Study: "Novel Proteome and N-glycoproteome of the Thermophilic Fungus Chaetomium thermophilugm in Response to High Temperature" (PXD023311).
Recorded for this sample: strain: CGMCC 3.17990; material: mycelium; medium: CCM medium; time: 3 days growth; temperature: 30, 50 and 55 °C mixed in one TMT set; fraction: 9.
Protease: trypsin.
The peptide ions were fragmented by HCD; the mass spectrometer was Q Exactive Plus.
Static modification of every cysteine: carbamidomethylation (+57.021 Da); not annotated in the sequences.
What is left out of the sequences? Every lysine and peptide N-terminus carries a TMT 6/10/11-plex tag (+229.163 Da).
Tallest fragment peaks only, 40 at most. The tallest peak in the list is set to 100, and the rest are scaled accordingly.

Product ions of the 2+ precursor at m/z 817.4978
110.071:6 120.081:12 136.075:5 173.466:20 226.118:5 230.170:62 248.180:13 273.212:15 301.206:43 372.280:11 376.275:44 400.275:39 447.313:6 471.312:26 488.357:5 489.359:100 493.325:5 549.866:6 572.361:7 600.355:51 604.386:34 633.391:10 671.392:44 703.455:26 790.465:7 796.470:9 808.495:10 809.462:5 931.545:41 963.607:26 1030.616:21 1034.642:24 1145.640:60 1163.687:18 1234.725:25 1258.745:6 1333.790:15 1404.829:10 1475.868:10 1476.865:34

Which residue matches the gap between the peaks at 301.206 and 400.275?
Subtraction gives 99.069, which matches the residue mass of valine (V) (99.068).

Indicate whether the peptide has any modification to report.
No, nothing to report.

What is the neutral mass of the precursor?
By the relation M = (m/z − 1.00728) × 2, M is 1632.981 Da.

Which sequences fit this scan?
AVAEAFLVDLK
Match confidence: 99%
Not ruled out: none close

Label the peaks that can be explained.
376.28 [y1], 489.36 [y2], 604.39 [y3], 703.46 [y4], 963.61 [y6], 1034.64 [y7], 1163.69 [y8], 1234.73 [y9], 1333.79 [y10], 301.21 [b1], 400.28 [b2], 471.31 [b3], 600.36 [b4], 671.39 [b5], 931.55 [b7], 1030.62 [b8], 1145.64 [b9], 273.21 [a1], 372.28 [a2], 572.36 [a4], 808.50 [p-H2O^2+], 120.08 [imm(F)], 230.17 [tag ion]

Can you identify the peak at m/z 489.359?
m/z 489.359 = y2; the last 2 residues (LK), charge 1+.

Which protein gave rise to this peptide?
Kinase (CTHT_0035620, G0S6Z8, Chaetomium thermophilum), residues 228 to 238.

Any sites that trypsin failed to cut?
None were missed.

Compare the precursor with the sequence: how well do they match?
Calculation gives m/z 817.5001, hence an error of -2.8 ppm.